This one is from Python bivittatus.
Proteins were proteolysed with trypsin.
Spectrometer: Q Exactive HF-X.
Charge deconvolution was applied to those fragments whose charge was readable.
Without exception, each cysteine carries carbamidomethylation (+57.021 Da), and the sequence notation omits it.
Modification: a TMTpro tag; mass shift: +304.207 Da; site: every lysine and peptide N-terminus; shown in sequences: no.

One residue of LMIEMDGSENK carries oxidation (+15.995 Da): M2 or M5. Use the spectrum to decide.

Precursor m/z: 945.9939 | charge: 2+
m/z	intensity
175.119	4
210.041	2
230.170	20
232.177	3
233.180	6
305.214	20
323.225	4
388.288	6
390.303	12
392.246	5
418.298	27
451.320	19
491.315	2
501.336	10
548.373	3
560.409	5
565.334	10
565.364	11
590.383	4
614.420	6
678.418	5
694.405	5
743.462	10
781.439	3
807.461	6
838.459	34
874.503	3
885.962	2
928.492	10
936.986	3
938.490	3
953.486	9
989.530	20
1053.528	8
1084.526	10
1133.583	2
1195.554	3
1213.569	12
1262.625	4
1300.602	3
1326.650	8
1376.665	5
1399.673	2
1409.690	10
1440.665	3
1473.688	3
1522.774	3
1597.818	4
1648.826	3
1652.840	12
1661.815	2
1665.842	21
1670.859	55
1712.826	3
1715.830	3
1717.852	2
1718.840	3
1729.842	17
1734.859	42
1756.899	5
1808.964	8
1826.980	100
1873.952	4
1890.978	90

The residue carrying it is M2: LM[Oxidation]IEMDGSENK. A fit to b(2) at 565.334, y(7) at 1084.526 and y(8) at 1213.569 is obtained with M2 and not with M5.

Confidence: 0.99
Ions assigned:
y(1)	451.320
y(2)	565.364
y(3)	694.405
y(4)	781.439
y(5)	838.459
y(6)	953.486
y(7)	1084.526
y(8)	1213.569
y(10)	1473.688
b(1)	418.298
b(2)	565.334
b(3)	678.418
b(4)	807.461
b(6)	1053.528
b(10)	1440.665
y(8)-H2O	1195.554
y(10)-CH4SO	1409.690
b(2)-CH4SO	501.336
b(3)-CH4SO	614.420
b(4)-CH4SO	743.462
b(5)-CH4SO	874.503
b(6)-CH4SO	989.530
b(8)-CH4SO	1133.583
b(9)-CH4SO	1262.625
b(10)-CH4SO	1376.665
a(1)	390.303
precursor-H2O^2	936.986
precursor	1890.978
tag ion	305.214